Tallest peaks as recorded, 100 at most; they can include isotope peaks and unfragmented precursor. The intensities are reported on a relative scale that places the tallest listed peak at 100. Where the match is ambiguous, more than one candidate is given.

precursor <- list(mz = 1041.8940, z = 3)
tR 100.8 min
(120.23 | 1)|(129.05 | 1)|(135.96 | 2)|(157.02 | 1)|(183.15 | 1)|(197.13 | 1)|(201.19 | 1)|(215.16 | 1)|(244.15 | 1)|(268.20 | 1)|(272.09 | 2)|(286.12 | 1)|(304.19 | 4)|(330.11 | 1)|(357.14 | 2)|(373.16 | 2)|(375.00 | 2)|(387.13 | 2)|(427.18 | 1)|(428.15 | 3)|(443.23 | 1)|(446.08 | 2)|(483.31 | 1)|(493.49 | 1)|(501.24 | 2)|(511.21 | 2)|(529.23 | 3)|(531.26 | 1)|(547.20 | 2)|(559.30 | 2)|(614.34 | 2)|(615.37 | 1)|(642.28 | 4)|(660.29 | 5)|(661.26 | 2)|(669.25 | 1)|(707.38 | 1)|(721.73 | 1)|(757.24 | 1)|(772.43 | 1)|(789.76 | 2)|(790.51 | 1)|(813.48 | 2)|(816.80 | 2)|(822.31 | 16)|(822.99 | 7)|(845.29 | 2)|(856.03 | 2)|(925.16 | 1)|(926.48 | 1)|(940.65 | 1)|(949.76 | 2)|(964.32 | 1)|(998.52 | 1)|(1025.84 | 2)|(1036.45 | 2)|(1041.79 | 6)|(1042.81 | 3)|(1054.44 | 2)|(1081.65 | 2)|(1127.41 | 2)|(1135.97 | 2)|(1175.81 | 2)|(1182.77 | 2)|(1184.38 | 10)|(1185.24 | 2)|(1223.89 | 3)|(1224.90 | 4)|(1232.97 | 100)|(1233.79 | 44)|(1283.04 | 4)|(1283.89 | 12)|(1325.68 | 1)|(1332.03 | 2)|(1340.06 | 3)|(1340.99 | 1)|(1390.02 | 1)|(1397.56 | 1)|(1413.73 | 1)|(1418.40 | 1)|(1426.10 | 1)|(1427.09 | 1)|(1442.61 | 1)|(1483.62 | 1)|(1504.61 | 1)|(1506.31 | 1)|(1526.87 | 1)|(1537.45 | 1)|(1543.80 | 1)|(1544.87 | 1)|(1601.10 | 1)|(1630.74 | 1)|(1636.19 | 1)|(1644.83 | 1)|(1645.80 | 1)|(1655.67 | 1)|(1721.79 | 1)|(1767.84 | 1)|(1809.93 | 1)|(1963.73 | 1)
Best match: AAMGDLTPPQQQQLTTFLQQLQALKTPR
Estimated probability: 99%
PTMs: none
Molecular formula: C137H227N39O42S
Calculated monoisotopic mass: 3122.6547 Da
Explained intensity: 53%
Cleavages seen: 10 of 27
Protein match: GRB10-interacting GYF protein 1 (Gigyf1, Q99MR1)
Taxon: Mus musculus
Interpreted peaks:
272.09: y2
373.16: y3
501.24: y4
813.48: y7
822.99: y14++
1135.97: y19++
1184.38: y20++
1232.97: y21++
822.31: y21+++
1283.04: y22++
856.03: y22+++
1340.06: y23++
559.30: b6
660.29: b7
1223.89: y21-H2O++
428.15: b5-H2O
642.28: b7-H2O
661.26: b7 iso1

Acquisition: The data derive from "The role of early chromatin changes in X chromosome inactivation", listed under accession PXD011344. The sample was sourced from Mus musculus. Experimental condition: strain: TX1072 female embryonic stem cell line or derived clone; material: embryonic stem cell nuclear extract; extract: anti-FLAG immunoprecipitation, on-bead digest. Proteins were proteolysed with trypsin. Instrument used: Orbitrap Fusion. Fragmentation used: HCD. The fragment scans are low resolution (about ±0.5 m/z).